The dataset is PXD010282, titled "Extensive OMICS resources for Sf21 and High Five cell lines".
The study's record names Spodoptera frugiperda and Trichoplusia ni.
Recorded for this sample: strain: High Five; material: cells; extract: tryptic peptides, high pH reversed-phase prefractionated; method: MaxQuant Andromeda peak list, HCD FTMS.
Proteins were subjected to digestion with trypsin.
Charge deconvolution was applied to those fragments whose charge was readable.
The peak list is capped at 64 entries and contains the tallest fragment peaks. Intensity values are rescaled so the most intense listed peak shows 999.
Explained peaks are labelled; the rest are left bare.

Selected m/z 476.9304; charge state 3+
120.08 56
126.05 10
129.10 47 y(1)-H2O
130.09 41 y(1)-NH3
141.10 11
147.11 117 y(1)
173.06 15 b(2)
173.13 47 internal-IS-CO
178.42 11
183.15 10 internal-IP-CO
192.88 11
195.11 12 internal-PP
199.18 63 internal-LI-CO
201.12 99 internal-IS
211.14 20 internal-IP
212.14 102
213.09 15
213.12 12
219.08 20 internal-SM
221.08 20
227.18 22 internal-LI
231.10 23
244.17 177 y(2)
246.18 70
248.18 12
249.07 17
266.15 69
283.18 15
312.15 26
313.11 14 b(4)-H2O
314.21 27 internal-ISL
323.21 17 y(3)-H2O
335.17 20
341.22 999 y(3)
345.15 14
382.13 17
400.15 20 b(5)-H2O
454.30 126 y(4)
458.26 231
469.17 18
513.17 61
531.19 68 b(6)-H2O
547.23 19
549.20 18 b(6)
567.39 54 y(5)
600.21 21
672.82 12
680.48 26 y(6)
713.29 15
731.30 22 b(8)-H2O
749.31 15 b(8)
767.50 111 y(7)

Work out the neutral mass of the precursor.
Subtract 1.00728 from the m/z and multiply the result by 3: 1427.769 Da.

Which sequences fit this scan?
GN(+0.98)GTSMISLIIPPK, 98%

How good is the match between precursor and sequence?
Calc. m/z 476.9304, error 0.0 ppm.

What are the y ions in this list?
y1, y2, y3, y4, y5, y6 and y7.

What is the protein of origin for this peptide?
Eukaryotic peptide chain release factor subunit 1 (LOC118278506, A0A9R0DHJ0, Spodoptera frugiperda), residues 28 to 41; number of other genes with the same peptide: 1.

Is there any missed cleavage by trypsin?
Zero missed sites.